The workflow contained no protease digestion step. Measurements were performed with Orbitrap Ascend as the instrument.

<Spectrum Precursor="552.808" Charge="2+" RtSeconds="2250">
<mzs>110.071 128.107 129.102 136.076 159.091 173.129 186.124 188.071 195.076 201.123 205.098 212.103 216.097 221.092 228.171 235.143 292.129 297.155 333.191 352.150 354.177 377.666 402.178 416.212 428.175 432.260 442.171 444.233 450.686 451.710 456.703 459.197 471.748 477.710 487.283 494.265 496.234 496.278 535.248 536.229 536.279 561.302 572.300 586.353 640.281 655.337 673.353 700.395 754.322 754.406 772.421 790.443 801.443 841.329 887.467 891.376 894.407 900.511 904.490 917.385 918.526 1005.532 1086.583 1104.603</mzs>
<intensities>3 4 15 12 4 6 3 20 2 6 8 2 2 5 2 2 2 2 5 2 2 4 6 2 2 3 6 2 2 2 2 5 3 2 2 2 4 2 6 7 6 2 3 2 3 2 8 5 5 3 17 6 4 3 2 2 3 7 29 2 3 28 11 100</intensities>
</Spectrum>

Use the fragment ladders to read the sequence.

With m/z 552.808 and charge 2+, the precursor has a neutral mass of 1103.601 Da.

y ladder as read from the C-terminus, with water plus a proton (19.018) as the base:
y1 205.098: +186.080 = W
y2 333.191: +128.093 = K
y3 432.260: +99.069 = V
y4 561.302: +129.042 = E
y6 790.443: +229.141 = a gap that may be K + T (this step gives no order)
y7 904.490: +114.047 = N
y8 1005.532: +101.042 = T
Interval from the last y ion to the full peptide (MH+): 99.08 = V

For the b series, read from the N-terminus and start from a proton (1.007):
b2 201.123: +200.116 = a gap that may be L/I + S, or T + V (this step gives no order)
b4 416.212: +215.089 = a gap that may be N + T, or Q + S (this step gives no order)
b6 673.353: +257.141 = a gap that may be E + K, or R + T (this step gives no order)
b7 772.421: +99.068 = V
b8 900.511: +128.090 = K
Delta mass, final b ion to full peptide (MH+ minus water): 186.09 = W

The complement of y 790.443 lies 101.04 from b 416.212: T
The complement of y 561.302 lies 128.10 from b 416.212: K

Answer: the peptide is VTNTKEVKW, with calculated mass 1103.598 Da.

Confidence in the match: 0.99
What each peak is: 1104.60 precursor, 904.49 y7, 1005.53 y8, 772.42 b7, 205.10 y1, 673.35 b6, 900.51 b8, 173.13 a2, 201.12 b2, 790.44 y6, 333.19 y2, 159.09 imm W, 432.26 y3, 754.41 b7-H2O, 887.47 y7-NH3, 297.16 b3-H2O, 655.34 b6-H2O, 561.30 y4, 494.27 y8-H2O^2+, 416.21 b4, 444.23 y7-NH3^2+